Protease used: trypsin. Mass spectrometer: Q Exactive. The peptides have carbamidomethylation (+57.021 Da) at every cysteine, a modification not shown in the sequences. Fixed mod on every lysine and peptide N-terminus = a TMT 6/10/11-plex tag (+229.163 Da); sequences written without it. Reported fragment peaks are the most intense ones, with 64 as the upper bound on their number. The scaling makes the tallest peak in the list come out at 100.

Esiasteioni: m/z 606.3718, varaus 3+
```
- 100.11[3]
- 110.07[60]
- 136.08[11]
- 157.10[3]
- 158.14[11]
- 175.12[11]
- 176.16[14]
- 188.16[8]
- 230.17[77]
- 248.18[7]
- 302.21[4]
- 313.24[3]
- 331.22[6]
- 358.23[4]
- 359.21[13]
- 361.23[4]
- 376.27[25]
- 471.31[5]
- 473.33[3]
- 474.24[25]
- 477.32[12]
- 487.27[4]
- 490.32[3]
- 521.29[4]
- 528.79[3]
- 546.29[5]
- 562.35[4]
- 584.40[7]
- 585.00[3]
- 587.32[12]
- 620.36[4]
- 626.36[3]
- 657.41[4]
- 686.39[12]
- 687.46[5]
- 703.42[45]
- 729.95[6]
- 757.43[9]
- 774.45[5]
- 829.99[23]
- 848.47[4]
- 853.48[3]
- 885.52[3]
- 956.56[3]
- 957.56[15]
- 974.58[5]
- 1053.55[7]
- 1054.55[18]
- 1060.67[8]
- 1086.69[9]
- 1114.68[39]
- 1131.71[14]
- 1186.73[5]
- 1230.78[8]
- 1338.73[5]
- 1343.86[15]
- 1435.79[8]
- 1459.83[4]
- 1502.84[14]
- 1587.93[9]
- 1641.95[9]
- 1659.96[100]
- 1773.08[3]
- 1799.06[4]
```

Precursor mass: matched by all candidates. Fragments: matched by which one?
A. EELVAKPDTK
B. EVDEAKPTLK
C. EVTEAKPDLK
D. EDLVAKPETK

(D)

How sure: 99%
Assignments: 376.27: y1, 477.32: y2, 703.42: y4, 1060.67: y5, 1131.71: y6, 1230.78: y7, 1343.86: y8, 729.95: y9^2+, 359.21: b1, 474.24: b2, 587.32: b3, 686.39: b4, 757.43: b5, 1114.68: b6, 331.22: a1, 1086.69: a6, 230.17: cleaved tag